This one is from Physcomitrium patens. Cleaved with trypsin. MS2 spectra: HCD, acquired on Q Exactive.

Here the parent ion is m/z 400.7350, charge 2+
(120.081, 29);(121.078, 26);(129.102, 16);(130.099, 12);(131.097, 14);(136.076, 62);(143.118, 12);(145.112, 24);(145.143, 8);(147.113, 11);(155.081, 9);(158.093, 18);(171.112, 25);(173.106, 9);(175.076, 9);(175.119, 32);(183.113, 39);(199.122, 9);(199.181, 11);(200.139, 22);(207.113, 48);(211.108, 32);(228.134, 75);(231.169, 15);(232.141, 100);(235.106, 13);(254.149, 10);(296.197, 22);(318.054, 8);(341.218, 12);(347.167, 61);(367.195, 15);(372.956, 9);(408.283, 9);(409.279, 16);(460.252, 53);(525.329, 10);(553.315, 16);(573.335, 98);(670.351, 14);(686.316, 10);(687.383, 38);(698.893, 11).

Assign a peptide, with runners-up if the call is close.
LNLIDGR
Confidence: 0.99

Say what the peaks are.
y1-NH3 at 158.093 | y1 at 175.119 | a2 at 200.139 | b2-NH3 at 211.108 | b2 at 228.134 | y2 at 232.141 | b3 at 341.218 | y3 at 347.167 | y4 at 460.252 | y5 at 573.335 | y6-NH3 at 670.351 | y6 at 687.383

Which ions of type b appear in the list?
b2 and b3.

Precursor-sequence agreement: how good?
Since the calculated m/z is 400.7349, the error works out to +0.3 ppm.